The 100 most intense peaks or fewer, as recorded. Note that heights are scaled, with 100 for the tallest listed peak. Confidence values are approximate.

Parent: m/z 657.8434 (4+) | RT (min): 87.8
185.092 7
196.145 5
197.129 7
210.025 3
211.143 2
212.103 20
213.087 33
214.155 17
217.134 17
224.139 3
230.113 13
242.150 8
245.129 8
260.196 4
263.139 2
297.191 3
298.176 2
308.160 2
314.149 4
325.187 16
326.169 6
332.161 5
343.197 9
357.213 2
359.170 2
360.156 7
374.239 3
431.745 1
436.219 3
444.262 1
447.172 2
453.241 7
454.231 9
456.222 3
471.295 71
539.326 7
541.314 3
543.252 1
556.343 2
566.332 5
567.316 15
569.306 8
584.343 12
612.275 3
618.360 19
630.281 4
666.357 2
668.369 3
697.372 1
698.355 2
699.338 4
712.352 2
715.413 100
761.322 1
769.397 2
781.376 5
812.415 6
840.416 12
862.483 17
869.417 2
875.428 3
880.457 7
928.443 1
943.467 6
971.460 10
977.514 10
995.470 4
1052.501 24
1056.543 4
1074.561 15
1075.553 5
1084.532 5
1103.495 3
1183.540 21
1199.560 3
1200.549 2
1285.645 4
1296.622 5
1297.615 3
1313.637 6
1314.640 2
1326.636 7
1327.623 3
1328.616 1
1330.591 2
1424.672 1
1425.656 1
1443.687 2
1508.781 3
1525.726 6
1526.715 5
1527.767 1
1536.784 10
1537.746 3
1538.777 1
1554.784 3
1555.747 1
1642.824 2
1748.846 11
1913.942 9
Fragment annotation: 260.20 -> y2 +IK | 374.24 -> y3 +N | 471.30 -> y4 +P | 618.36 -> y5 +F | 715.41 -> y6 +P | 862.48 -> y7 +F | 431.75 -> y7^2 | 977.51 -> y8 +D | 1074.56 -> y9 +P | 242.15 -> b2 +QI | 343.20 -> b3 +T | 584.34 -> b5 +QL | 1554.78 -> b14 | 1913.94 -> b17 +PDF | 357.21 -> y3-NH3 | 1056.54 -> y9-H2O | 224.14 -> b2-H2O | 325.19 -> b3-H2O | 326.17 -> b3-NH3 | 453.24 -> b4-H2O | 454.23 -> b4-NH3 | 566.33 -> b5-H2O | 567.32 -> b5-NH3 | 697.37 -> b6-H2O | 698.36 -> b6-NH3 | 869.42 -> b8-H2O | 1326.64 -> b12-H2O | 1327.62 -> b12-NH3 | 1424.67 -> b13-NH3 | 712.35 -> b13-H2O^2 | 1536.78 -> b14-H2O | 1748.85 -> b16-H2O | 875.43 -> b16-NH3^2 | 214.16 -> a2 | 556.34 -> a5 | 185.09 -> int. SP | 211.14 -> int. PL | 212.10 -> int. PN | 213.09 -> int. PD | 217.13 -> int. FP-CO | 230.11 -> int. TQ | 245.13 -> int. FP | 298.18 -> int. SPL | 359.17 -> int. FPN | 360.16 -> int. PDF | 456.22 -> int. DRSP | 569.31 -> int. PFPNI | 1328.62 -> b12-NH3 13C
Candidates, best first:
- QITQLMGDVDRSPLPDFPFPNIK (near certain, 99%)
Mods: none; Theoretical neutral mass: 2627.3418 Da; Mass error: +1.0 ppm; Explained intensity: 70%; Backbone bonds with an ion: 11 of 22; Observed mass: 2627.344 Da; Order not fixed by the main ion series: Q1-I2, Q4-L5, M6-L14, I22-K23

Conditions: Origin (species): Sordaria macrospora. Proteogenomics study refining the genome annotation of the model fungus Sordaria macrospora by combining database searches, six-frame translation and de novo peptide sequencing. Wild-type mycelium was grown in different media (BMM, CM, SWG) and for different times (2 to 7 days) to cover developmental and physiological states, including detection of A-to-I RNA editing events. The sample: strain: R19027 (wild type); genotype: wild type; genome: PRJNA391581; material: mycelium; time: 7 days; medium: BMM liquid medium; method: trypsin digestion, pH 8. enzyme=trypsin.